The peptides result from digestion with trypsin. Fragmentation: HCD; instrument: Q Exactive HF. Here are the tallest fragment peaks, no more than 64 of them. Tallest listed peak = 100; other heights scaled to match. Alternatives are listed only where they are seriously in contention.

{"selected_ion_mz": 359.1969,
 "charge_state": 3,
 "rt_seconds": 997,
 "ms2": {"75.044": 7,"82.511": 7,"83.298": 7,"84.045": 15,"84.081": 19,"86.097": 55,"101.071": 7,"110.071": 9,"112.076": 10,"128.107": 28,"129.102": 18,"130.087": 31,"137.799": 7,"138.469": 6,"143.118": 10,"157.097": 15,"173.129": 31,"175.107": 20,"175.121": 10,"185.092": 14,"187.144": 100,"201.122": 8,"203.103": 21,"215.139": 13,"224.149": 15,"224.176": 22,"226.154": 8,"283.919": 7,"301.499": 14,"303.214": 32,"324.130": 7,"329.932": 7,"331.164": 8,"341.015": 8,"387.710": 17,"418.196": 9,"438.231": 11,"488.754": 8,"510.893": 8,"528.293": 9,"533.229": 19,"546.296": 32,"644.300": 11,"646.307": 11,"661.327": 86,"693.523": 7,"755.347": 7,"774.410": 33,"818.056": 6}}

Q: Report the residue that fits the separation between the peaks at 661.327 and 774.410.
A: The residue matching the gap of 113.083 is leucine or isoleucine (L/I), residue mass 113.084.

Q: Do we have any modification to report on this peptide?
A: Modifications to report: none.

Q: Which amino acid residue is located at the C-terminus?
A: Lysine (K)

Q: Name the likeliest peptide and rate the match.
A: VTTIDQDRK
Estimated probability: 0.99

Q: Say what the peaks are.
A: Q-NH3 immonium = 84.045, K-NH3 immonium = 84.081, L/I immonium = 86.097, Q immonium = 101.071, y(1)-H2O = 129.102, y(1)-NH3 = 130.087, a(2) = 173.129, TT-CO internal = 175.107, TT-H2O internal = 185.092, TI-CO internal = 187.144, b(2) = 201.122, TT internal = 203.103, TI internal = 215.139, y(2) = 303.214, y(5)^2+ = 331.164, y(6)^2+ = 387.710, y(7)^2+ = 438.231, y(8)^2+ = 488.754, y(4)-H2O = 528.293, y(4) = 546.296, y(5)-NH3 = 644.300, y(5) = 661.327, b(7)-H2O = 755.347, y(6) = 774.410